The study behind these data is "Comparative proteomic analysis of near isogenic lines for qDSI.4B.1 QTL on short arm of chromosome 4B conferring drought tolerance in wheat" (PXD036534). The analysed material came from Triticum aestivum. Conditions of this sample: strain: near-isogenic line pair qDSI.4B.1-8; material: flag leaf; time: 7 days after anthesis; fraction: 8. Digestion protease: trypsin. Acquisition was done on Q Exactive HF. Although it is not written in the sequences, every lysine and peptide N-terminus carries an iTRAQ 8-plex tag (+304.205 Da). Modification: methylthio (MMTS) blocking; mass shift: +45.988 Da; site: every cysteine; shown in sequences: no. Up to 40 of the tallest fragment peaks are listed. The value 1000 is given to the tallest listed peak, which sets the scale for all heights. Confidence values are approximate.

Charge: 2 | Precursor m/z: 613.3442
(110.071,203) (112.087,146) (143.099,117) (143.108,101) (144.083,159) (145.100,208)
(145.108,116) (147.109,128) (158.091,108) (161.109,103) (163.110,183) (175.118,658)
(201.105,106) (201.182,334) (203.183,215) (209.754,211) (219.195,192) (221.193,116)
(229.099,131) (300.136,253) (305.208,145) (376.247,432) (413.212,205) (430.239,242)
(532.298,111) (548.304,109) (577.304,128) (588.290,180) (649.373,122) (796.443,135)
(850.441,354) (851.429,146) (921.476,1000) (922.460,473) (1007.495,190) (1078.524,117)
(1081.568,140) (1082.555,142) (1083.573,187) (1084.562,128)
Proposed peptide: ASSVFPASR
Estimated probability: 0.99
Next best: none in contention
Modified residues: only the fixed ones | Monoisotopic mass: 1224.6769 Da | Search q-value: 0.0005 | Neutral mass: 1224.674 Da | Residues the ladder does not order: S2-V4, P6-S8
Interpreted peaks: 175.118 is y1, 430.239 is y4, 577.304 is y5, 850.441 is y8, 376.247 is b1, 649.373 is b4, 796.443 is b5, 158.091 is y1-17, 413.212 is y4-17, 532.298 is b3-18, 112.087 is immonium R-17, 305.208 is intact tag